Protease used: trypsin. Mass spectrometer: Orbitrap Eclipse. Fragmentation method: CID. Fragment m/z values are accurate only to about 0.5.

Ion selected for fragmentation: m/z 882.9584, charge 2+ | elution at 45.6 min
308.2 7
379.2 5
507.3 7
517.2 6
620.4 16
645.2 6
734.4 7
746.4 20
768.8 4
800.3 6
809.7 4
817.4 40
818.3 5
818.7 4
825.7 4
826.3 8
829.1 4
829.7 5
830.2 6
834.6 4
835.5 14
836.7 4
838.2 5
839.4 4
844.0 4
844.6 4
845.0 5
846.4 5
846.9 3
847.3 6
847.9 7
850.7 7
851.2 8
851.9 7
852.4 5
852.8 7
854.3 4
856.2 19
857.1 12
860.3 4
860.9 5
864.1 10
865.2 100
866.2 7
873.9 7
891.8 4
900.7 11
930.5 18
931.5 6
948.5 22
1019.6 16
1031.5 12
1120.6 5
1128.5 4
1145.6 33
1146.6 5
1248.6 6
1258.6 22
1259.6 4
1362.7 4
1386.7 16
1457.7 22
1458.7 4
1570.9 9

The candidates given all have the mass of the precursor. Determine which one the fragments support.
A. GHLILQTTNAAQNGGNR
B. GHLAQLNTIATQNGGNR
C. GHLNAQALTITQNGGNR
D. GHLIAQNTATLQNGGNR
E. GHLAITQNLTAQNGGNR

Answer: B
b and y ions matched to peaks: 10 for A, 23 for B, 11 for C, 15 for D and 15 for E.

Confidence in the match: 0.99
Labelled peaks: b(3) 308.2, b(4) 379.2, b(5) 507.3, y(5) 517.2, b(6) 620.4, y(6) 645.2, b(7) 734.4, y(7) 746.4, y(8)-NH3 800.3, y(8) 817.4, y(8) isotope 818.3, b(8) 835.5, prec-H2O 2+ 873.9, y(9) or b(9)-H2O 930.5, b(9) 948.5, b(10) 1019.6, y(10) 1031.5, b(11) 1120.6, y(11)-NH3 1128.5, y(11) 1145.6, y(11) isotope 1146.6, b(12) 1248.6, y(12) 1258.6, y(12) isotope 1259.6, b(13) 1362.7, y(13) 1386.7, y(14) 1457.7, y(15) 1570.9